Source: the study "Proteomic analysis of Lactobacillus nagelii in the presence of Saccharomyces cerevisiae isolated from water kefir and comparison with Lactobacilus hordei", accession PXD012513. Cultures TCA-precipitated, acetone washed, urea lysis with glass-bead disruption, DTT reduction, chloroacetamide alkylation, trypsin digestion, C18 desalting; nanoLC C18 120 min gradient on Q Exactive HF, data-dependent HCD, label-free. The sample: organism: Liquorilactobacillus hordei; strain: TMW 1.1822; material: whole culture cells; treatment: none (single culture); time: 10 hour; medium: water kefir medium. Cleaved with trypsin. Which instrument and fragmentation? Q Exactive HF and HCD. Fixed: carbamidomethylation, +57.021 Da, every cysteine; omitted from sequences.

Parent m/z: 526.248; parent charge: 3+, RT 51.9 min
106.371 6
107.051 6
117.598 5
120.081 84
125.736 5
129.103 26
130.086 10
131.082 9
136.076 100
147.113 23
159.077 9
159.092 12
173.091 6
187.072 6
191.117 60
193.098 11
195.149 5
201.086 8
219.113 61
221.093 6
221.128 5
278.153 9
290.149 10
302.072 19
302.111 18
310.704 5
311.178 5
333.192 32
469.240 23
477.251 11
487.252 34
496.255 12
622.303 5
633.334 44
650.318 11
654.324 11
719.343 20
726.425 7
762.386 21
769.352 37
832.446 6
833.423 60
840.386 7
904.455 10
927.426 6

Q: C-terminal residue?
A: The residue is lysine (K).

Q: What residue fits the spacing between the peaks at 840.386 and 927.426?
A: The gap is 87.040, which matches serine (S), residue mass 87.032.

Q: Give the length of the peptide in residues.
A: Length: 14 residues.

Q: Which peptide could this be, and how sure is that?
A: KGEATYSADSAYWK [0.99]

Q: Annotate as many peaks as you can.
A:
129.103  y1-H2O
130.086  y1-NH3
136.076  imm(Y)
147.113  y1
159.092  imm(W)
333.192  y2
469.240  b5-H2O
487.252  b5
496.255  y3
650.318  b6
654.324  y5
719.343  b7-H2O
769.352  y6
840.386  y7
927.426  y8
Looks chimeric with: FAAEGVAQMK, charge 2, m/z 526.27; its peaks: b2 219.113, y2 278.153, b3 290.149, y4 477.251, y6 633.334, y7 762.386, y8 833.423, y9 904.455